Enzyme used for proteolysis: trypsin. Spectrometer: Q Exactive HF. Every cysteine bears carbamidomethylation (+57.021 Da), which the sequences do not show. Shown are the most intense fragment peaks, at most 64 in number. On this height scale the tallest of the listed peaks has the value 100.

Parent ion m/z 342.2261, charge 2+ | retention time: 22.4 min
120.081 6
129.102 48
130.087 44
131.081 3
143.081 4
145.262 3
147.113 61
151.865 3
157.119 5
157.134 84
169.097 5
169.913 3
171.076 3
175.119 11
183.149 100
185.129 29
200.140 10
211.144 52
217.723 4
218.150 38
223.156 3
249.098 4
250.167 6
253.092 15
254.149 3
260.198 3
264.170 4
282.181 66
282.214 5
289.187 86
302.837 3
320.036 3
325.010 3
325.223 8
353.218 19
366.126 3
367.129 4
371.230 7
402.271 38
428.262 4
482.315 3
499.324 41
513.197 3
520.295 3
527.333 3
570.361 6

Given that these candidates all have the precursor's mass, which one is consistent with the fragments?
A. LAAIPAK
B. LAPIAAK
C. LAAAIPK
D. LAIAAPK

Candidate B: LAPIAAK.

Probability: 99%
Matched peaks: y_1-18 at 129.102 | y_1-17 at 130.087 | int AA at 143.081 | y_1 at 147.113 | a_2 at 157.134 | int AP at 169.097 | int PI-28 at 183.149 | b_2 at 185.129 | y_2-18 at 200.140 | int PI at 211.144 | y_2 at 218.150 | y_5^2 at 250.167 | b_3-18 at 264.170 | b_3 at 282.181 | y_3 at 289.187 | int APIA at 353.218 | y_4 at 402.271 | y_5 at 499.324 | y_6 at 570.361